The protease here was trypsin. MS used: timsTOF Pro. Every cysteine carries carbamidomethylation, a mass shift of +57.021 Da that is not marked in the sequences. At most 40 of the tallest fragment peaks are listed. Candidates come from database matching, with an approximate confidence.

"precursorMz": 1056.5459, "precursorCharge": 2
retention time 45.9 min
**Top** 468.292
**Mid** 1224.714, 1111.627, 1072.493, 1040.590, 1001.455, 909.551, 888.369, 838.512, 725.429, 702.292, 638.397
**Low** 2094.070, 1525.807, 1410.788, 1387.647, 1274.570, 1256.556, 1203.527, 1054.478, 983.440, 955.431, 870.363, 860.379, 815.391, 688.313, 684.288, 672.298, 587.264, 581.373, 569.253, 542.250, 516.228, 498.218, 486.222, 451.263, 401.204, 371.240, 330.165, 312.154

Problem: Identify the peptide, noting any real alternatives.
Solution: DTLADADWLAMALSGLPPVR - near certain, 99%

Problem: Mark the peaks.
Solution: b3-18 (312.154) | b3 (330.165) | y3 (371.240) | b4 (401.204) | y4-17 (451.263) | y4 (468.292) | b5-18 (498.218) | b5 (516.228) | b6-18 (569.253) | y5 (581.373) | b6 (587.264) | y6 (638.397) | b7-18 (684.288) | b7 (702.292) | y7 (725.429) | y8 (838.512) | a8 (860.379) | b8-18 (870.363) | b8 (888.369) | y9 (909.551) | b9-18 (983.440) | b9 (1001.455) | y10 (1040.590) | b10-18 (1054.478) | b10 (1072.493) | y11 (1111.627) | b11 (1203.527) | y12 (1224.714) | b12-18 (1256.556) | b12 (1274.570) | b13 (1387.647) | y13 (1410.788) | y14 (1525.807)

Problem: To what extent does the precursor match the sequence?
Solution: Theoretical m/z = 1056.5433, thus error = +2.4 ppm.